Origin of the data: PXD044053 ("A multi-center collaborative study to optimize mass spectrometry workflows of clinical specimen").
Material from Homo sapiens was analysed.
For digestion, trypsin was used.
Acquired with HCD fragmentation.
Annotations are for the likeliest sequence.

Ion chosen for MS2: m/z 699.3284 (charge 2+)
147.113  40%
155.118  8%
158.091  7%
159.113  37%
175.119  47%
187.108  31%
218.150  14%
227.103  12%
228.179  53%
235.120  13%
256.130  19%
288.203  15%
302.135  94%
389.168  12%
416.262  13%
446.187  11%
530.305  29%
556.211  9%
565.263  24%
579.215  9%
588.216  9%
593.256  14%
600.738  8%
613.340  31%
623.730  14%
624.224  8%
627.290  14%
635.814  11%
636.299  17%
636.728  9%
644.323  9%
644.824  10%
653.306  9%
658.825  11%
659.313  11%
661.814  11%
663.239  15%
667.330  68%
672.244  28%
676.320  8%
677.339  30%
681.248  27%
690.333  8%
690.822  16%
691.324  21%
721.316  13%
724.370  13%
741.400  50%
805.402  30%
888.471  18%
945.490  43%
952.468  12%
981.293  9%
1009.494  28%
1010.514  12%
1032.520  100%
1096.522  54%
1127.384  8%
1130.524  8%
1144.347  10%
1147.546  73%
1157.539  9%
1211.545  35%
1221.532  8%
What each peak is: y1 (175.119), y2 (288.203), y3 (416.262), y4 (530.305), y5 (677.339), y6 (805.402), y7 (952.468), y8 (1009.494), y9 (1096.522), y10 (1211.545), b2 (302.135), b3 (389.168), b4 (446.187), b5 (593.256), b6 (721.316), y1-NH3 (158.091), y5-CH4SO (613.340), y6-CH4SO (741.400), y7-CH4SO (888.471), y8-CH4SO (945.490), y9-CH4SO (1032.520), y10-CH4SO (1147.546), a1 (159.113), a5 (565.263), precursor-CH4SO²⁺ (667.330), precursor-NH3²⁺ (690.822), precursor-NH3²⁺ 13C (691.324)
Sequence: K(+58.01)DSGFQM(+15.99)NQLR (75%)
Observed mass: 1396.642 Da